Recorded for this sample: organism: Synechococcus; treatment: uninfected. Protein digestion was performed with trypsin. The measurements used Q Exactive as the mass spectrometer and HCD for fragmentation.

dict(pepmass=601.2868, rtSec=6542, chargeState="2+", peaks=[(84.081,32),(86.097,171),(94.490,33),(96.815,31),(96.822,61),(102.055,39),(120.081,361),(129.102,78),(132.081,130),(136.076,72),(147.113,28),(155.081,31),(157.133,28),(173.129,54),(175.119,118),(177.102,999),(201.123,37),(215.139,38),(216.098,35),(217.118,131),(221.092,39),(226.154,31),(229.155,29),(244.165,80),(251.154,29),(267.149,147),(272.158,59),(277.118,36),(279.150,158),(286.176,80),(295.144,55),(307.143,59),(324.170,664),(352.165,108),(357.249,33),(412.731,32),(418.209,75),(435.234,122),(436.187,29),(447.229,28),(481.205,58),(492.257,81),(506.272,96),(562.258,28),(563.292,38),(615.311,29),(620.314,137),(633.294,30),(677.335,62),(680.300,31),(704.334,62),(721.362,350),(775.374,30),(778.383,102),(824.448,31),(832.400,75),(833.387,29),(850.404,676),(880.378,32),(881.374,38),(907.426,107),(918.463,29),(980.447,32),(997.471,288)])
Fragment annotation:
m/z 102.055: imm(E)
m/z 120.081: imm(F)
m/z 136.076: imm(Y)
m/z 175.119: y1
m/z 177.102: a1
m/z 216.098: TN internal
m/z 277.118: FE internal
m/z 324.170: a2
m/z 352.165: b2
m/z 418.209: y3-17
m/z 435.234: y3
m/z 481.205: b3
m/z 506.272: y4
m/z 620.314: y5
m/z 704.334: y6-17
m/z 721.362: y6
m/z 832.400: y7-18
m/z 850.404: y7
m/z 980.447: y8-17
m/z 997.471: y8
Peptide: [Carbamidomethyl]-FFETNAPYR, very likely
Formula: C56H76N14O16
Calculated monoisotopic mass: 1200.5564 Da
Share of listed intensity explained: 64%
Measured neutral mass: 1200.559 Da